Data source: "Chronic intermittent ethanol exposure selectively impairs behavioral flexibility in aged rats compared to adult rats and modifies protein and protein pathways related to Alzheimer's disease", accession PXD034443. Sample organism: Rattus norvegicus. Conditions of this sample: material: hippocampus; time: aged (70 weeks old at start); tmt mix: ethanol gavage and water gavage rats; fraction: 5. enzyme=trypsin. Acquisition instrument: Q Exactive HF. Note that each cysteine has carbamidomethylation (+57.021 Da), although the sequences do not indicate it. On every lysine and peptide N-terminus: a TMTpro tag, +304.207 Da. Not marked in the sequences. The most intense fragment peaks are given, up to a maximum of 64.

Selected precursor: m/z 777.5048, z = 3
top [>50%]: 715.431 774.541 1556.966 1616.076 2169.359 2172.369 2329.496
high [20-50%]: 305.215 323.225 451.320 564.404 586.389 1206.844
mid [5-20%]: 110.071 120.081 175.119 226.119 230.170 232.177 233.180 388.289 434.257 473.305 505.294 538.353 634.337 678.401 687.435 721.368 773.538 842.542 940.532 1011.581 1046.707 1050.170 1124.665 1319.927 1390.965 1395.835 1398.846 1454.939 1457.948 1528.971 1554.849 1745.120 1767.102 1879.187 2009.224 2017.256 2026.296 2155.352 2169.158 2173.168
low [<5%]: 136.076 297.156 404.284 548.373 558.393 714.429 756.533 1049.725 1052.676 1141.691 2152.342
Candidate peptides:
1. PALEPQAIKPILK, probability 0.99
Precursor error: +0.3 ppm; Backbone bonds with an ion: 9 of 12; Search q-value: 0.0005; Neutral mass: 2329.493 Da
Interpreted peaks: 451.320 (y1 +K); 564.404 (y2 +L); 774.541 (y4 +PI); 1206.844 (y5 +K); 1319.927 (y6 +I); 1390.965 (y7 +A); 1616.076 (y9 +PQ); 1745.120 (y10 +E); 473.305 (b2 +PA); 586.389 (b3 +L); 715.431 (b4 +E); 1011.581 (b7 +PQA); 1124.665 (b8 +I); 1556.966 (b9 +K); 1767.102 (b11 +PI); 756.533 (y4-H2O); 558.393 (a3); 687.435 (a4); 1528.971 (a9); 226.119 (internal-PQ); 297.156 (internal-PQA); 842.542 (internal-PQAIK); 305.215 (intact tag)